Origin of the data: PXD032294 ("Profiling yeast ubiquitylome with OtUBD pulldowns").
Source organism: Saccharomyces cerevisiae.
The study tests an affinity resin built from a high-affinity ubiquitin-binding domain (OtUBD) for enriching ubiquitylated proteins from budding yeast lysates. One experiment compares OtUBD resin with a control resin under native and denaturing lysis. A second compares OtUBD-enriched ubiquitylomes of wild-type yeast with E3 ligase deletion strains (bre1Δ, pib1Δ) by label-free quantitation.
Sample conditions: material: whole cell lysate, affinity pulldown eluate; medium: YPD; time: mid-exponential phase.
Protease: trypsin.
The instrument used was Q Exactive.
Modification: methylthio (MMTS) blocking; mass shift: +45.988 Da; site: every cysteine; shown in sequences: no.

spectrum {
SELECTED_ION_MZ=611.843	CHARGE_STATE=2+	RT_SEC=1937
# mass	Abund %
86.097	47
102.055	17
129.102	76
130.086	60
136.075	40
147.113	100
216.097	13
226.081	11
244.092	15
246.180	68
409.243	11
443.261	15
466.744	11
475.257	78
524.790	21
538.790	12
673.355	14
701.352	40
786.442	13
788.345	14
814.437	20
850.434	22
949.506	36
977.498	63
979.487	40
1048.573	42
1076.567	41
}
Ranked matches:
1) RGTKEEIYVK: 90%
PTMs: none; Molecular formula: C54H91N15O17; Share of listed intensity explained: 77%; Protein's organism: Saccharomyces cerevisiae; Measured neutral mass: 1221.671 Da; Order taken from the database: R1-E6
Fragment assignments: 86.097 [Imm-L/I], 102.055 [Imm-E], 129.102 [y1-H2O], 130.086 [y1-NH3], 136.075 [Imm-Y], 147.113 [y1], 246.180 [y2], 409.243 [y3], 524.790 [y9-H2O^2+], 538.790 [b9^2+], 673.355 [a6], 701.352 [b6], 786.442 [a7], 814.437 [b7], 949.506 [a8], 977.498 [b8], 1048.573 [a9], 1076.567 [b9]